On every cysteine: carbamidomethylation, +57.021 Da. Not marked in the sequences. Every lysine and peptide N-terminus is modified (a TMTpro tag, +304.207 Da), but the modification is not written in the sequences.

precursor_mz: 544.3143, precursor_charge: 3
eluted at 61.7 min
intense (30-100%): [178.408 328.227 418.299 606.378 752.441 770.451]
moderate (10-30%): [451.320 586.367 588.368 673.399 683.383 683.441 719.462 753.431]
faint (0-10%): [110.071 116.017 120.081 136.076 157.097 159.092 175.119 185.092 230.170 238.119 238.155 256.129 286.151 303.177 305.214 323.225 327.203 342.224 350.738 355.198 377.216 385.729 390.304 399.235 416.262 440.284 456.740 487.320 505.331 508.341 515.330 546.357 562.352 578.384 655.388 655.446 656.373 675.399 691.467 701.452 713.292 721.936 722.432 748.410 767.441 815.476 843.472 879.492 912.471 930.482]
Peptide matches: none found

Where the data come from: The analysed material came from Homo sapiens. The protein sample was treated with trypsin for digestion. The instrument in this experiment was Orbitrap Fusion Lumos; ions were fragmented by HCD.